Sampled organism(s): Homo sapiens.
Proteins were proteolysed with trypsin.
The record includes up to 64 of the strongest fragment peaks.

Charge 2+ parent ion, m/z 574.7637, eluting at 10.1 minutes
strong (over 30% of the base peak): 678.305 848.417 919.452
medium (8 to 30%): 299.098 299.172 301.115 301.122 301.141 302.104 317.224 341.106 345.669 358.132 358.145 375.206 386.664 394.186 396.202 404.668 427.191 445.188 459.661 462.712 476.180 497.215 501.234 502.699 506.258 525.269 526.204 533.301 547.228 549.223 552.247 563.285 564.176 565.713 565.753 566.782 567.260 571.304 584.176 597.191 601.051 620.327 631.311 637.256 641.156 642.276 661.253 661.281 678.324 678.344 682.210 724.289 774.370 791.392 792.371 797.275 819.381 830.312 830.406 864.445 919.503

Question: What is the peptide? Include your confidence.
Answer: NDAGIDSTNNK
Est. probability: 0.99

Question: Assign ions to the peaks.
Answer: b_3 301.115 | b_4-NH3 341.106 | b_4 358.132 | y_3 375.206 | y_7^2+ 396.202 | y_5 563.285 | prec-H2O^2+ 565.753 | y_6-NH3 661.281 | y_6 678.305 | y_7-NH3 774.370 | y_7 791.392 | y_8-H2O 830.406 | y_8 848.417 | y_9 919.452

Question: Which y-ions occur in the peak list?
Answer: y3, y5, y6, y7, y8 and y9.

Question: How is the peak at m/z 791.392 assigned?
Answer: The ion observed at m/z 791.392 is y_7. It represents the last 7 residues (IDSTNNK), charge 1+.